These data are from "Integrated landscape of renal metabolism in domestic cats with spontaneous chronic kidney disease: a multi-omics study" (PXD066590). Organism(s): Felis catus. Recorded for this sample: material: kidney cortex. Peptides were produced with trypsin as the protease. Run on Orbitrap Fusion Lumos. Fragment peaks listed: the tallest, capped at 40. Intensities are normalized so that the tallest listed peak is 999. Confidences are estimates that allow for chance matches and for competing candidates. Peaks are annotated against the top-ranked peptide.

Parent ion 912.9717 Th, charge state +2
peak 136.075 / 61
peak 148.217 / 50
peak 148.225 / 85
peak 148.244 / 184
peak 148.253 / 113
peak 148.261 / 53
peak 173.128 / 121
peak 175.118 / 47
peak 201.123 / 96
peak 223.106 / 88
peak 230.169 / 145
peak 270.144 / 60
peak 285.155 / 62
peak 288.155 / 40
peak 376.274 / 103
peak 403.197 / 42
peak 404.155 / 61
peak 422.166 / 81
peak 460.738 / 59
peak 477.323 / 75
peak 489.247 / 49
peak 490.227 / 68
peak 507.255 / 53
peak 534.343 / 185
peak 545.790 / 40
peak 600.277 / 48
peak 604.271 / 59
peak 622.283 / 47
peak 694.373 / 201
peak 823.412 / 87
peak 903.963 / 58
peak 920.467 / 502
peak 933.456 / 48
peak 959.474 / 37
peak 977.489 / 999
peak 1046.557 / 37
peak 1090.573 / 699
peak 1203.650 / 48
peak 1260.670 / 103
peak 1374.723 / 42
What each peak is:
| m/z | ion |
|---|---|
| 376.274 | y1 +K[TMT6plex] |
| 477.323 | y2 +T |
| 534.343 | y3 +G |
| 694.373 | y4 +C[Carbamidomethyl] |
| 823.412 | y5 +E |
| 920.467 | y6 +P |
| 977.489 | y7 +G |
| 489.247 | y7^2 |
| 1090.573 | y8 +L |
| 545.790 | y8^2 |
| 1203.650 | y9 +I |
| 1260.670 | y10 +G |
| 1374.723 | y11 +N |
| 201.123 | b2 +TV |
| 288.155 | b3 +S |
| 622.283 | b6 +YNG |
| 959.474 | y7-H2O |
| 270.144 | b3-H2O |
| 604.271 | b6-H2O |
| 173.128 | a2 |
| 903.963 | parent-H2O^2 |
| 285.155 | int. NGI |
| 422.166 | int. SYNG |
| 136.075 | imm(Y) |
| 230.169 | intact tag |
Best candidate: TVSYNGILGPEC[Carbamidomethyl]GTK[TMT6plex]
Certainty: 99%
Mods: carbamidomethylation on C12 and a TMT 6/10/11-plex tag on K15; Molecular formula: C76[13C]4H130N19[15N]O26S; Monoisotopic mass: 1823.9290 Da; Matched intensity: 79%; Backbone bonds with an ion: 13 of 14; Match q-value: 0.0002; Protein: Protein-glutamine gamma-glutamyltransferase 2 (TGM2, A0ABI7XYT1); Protein's organism: Felis catus; Precursor neutral mass: 1823.929 Da